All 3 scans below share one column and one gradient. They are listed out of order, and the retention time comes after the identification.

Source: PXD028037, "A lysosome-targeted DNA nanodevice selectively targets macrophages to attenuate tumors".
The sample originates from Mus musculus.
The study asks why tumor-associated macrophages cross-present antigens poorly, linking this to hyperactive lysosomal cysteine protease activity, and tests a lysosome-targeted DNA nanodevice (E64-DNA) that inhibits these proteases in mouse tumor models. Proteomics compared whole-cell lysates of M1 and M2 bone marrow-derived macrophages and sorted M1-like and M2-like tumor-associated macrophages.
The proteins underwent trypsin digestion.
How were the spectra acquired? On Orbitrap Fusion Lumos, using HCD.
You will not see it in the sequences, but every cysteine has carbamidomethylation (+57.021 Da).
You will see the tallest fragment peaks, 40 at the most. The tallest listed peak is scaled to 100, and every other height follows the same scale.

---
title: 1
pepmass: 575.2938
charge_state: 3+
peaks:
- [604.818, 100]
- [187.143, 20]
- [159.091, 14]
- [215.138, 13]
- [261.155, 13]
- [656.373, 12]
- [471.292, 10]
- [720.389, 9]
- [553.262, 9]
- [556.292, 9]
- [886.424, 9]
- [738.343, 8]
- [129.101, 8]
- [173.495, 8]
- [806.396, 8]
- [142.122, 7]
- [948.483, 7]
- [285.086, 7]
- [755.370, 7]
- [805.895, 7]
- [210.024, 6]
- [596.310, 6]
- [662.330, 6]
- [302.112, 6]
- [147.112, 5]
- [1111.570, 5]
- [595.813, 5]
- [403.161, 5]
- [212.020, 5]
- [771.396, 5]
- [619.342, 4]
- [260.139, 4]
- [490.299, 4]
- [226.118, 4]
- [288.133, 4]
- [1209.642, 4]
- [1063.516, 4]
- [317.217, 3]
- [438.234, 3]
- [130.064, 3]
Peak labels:
  147.112 y1 +K
  261.155 y2 +N
  471.292 y4 +PI
  656.373 y7 +GGA
  771.396 y8 +N(+0.98)
  886.424 y9 +D
  1111.570 y11 +PK
  556.292 y11++
  604.818 y12++ +P
  662.330 y13++ +D
  755.370 y14++ +W
  805.895 y15++ +T
  215.138 b2 +IT
  129.101 y1-H2O
  595.813 y12-H2O++
  596.310 y12-NH3++
  187.143 a2
  226.118 int GAP
  260.139 int TW-CO
  288.133 int TW
  302.112 int WD
  403.161 int TWD
  438.234 int DPPK
  553.262 int PPKDN(+0.98)
  159.091 imm(W)
  806.396 y15++ iso1
Match: ITWDPPKDN(+0.98)GGAPINK
Posterior probability: 0.99
Runners-up: none close
RT: 78.7 min

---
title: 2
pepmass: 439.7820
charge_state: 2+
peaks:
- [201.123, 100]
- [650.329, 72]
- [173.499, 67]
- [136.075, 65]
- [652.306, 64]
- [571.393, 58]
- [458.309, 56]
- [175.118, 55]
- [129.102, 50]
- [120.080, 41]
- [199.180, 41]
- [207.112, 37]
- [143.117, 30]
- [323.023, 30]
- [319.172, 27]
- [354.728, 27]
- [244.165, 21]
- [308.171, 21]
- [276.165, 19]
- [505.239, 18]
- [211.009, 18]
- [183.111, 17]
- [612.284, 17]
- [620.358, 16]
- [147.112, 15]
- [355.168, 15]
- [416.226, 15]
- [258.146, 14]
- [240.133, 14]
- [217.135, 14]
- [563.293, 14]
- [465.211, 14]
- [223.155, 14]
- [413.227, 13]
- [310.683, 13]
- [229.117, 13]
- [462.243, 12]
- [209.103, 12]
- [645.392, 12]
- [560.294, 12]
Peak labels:
  175.118 y1 +R
  458.309 y4 +LGI
  571.393 y5 +I
  354.728 y6++ +H
  308.171 b3 +VAH
  143.117 a2
Match: VAHILGIR
Posterior probability: 0.98
Runners-up: none close
RT: 71.5 min

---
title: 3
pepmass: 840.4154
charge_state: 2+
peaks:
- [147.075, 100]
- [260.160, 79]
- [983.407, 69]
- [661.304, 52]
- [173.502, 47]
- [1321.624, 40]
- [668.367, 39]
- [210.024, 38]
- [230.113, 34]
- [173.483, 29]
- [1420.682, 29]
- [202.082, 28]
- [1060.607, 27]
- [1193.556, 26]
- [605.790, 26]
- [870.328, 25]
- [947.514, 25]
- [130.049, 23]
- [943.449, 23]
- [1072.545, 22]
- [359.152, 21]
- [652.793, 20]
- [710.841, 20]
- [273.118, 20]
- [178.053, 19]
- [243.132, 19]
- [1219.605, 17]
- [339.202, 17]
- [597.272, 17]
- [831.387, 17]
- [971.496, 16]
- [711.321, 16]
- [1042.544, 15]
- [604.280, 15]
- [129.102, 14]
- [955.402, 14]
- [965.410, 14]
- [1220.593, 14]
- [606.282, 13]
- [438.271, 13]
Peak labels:
  147.075 y1 +Q
  260.160 y2 +L
  202.082 b2 +NS
  273.118 b3 +A
  870.328 b8
  983.407 b9 +L
  1193.556 b11 +PL
  597.272 b11++
  1321.624 b12 +Q
  661.304 b12++
  1420.682 b13 +V
  710.841 b13++
  130.049 y1-NH3
  243.132 y2-NH3
  965.410 b9-H2O
  652.793 b12-NH3++
  339.202 int PLQ
  438.271 int PLQV
Match: NSASEEDHLPLQVLQ
Posterior probability: 0.99
Runners-up: none close
RT: 121.5 min